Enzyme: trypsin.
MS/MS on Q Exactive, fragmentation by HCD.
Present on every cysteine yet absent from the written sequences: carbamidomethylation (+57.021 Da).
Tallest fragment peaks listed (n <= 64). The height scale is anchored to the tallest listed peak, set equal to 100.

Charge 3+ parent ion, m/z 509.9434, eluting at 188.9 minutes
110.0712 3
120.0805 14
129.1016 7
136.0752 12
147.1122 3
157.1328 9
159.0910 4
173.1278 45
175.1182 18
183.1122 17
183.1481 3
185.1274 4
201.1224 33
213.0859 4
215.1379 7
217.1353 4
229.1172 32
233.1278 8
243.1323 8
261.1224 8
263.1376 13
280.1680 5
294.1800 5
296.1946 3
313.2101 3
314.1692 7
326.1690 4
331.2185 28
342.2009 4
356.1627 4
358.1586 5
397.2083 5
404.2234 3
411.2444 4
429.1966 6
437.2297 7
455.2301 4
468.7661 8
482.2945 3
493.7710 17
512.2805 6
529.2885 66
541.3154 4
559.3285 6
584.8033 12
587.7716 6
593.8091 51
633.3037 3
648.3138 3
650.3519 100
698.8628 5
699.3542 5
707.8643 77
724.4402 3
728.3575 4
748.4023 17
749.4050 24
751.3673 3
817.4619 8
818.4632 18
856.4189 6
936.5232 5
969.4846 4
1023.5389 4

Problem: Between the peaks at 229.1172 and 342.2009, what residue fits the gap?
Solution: A residue mass of 113.0841, that of leucine or isoleucine (L/I), matches the observed gap of 113.0837.

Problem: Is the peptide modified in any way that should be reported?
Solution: No.

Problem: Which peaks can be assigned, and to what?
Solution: y1 = 175.1182, y2 = 331.2185, y4 = 559.3285, y4(2+) = 280.1680, y7(2+) = 437.2297, y8(2+) = 493.7710, y9(2+) = 529.2885, y10(2+) = 593.8091, y11(2+) = 650.3519, y12(2+) = 707.8643, b2 = 229.1172, b3 = 342.2009, b9 = 969.4846, y2-H2O = 313.2101, y4-H2O = 541.3154, y7-NH3 = 856.4189, y10-H2O(2+) = 584.8033, y12-H2O(2+) = 698.8628, y12-NH3(2+) = 699.3542, a2 = 201.1224, internal AI-CO = 157.1328, internal AI = 185.1274, internal LE-CO = 215.1379, internal LE = 243.1323, internal LEA = 314.1692, internal DLE = 358.1586, internal DLEA = 429.1966

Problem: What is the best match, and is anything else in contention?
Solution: LDLEAIQADLDRR
Est. probability: 0.99

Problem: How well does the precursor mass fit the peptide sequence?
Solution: The calculated m/z is 509.9424, so the error is +2.0 ppm.